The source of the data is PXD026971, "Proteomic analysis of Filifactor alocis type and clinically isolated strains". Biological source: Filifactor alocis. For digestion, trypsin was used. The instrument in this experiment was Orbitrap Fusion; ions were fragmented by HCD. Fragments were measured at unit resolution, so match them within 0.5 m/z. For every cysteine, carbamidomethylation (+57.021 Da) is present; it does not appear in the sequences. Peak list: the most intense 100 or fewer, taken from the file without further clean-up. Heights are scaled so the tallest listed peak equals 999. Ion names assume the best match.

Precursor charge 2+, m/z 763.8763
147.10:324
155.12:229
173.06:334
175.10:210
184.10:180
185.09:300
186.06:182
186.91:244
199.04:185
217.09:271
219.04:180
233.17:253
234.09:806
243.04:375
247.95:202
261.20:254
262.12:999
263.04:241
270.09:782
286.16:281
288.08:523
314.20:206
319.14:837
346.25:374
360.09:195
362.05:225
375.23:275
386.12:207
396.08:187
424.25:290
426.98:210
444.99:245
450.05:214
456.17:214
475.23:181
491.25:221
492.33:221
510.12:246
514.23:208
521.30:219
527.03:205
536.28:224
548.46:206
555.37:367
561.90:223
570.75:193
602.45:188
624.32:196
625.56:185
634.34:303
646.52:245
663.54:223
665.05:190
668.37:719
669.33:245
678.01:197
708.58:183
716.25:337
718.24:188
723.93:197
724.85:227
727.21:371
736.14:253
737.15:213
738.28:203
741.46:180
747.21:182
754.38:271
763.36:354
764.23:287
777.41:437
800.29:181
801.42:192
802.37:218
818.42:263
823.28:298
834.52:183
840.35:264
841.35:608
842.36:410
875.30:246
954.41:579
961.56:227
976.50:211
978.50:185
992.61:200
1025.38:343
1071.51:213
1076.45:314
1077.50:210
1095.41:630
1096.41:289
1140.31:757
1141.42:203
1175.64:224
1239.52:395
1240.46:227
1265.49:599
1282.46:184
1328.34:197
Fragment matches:
y2: 262.12
y3: 375.23
y6: 754.38
y7: 841.35
y8: 954.41
y9: 1025.38
y10: 1140.31
y10++: 570.75
y11: 1239.52
b2: 175.10
b3: 288.08
b12: 1265.49
y7-H2O: 823.28
b3-H2O: 270.09
y1 or a2: 147.10
y7 iso1: 842.36
y10 iso1: 1141.42
y11 iso1: 1240.46
Best candidate: SSIVDALSTMM(+15.99)IDK
ID confidence: 0.50
Other candidates: SSIVDALSTM(+15.99)MIDK (0.50)
Protein match: Glyceraldehyde-3-phosphate dehydrogenase (gap, D6GSK9); Position in protein: 295-308; Protein's organism: Filifactor alocis; Measured neutral mass: 1525.738 Da